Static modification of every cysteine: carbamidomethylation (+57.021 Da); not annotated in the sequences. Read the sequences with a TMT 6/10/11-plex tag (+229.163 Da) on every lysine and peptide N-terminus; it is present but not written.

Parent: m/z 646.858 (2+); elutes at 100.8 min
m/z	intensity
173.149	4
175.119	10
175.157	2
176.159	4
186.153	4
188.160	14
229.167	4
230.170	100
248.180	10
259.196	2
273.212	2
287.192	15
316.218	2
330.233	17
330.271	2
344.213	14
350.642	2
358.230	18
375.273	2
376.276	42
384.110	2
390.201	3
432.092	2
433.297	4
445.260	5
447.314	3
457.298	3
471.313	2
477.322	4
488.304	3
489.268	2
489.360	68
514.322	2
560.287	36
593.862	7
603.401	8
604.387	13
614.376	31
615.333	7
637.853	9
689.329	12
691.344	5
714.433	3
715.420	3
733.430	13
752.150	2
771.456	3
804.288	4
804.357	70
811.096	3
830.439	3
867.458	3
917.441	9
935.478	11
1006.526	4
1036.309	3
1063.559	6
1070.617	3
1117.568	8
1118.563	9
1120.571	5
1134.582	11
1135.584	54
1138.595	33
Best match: GASDEDIK
Match confidence: 80%
Other contenders: GASDEDLK (prob. 20%)
These differ only by I and L, which have the same mass.
Observed mass: 1291.701 Da
Peak labels (first sequence):
* 230.170 = intact tag
* 804.357 = b6
* 489.360 = y2
* 376.276 = y1
* 560.287 = b4
* 358.230 = b2
* 330.233 = a2
* 287.192 = b1
* 733.430 = y4
* 604.387 = y3
* 689.329 = b5
* 917.441 = b7
* 637.853 = precursor-H2O(2+)
* 445.260 = b3
* 1006.526 = y7
* 715.420 = y4-H2O
* 830.439 = y5-H2O
* 259.196 = a1

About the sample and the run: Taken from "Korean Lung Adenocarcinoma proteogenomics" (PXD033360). Sample source (organism): Homo sapiens. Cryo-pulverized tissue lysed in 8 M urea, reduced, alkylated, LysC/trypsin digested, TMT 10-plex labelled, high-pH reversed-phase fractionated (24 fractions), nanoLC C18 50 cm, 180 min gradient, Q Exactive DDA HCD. Conditions of this sample: material: lung tissue; clinical group: never-smoker lung adenocarcinoma without EGFR or ALK alteration; extract: tryptic peptides, high-pH reversed-phase fraction, global proteome; fraction: 14. Digest: trypsin. Instrument: Q Exactive, HCD.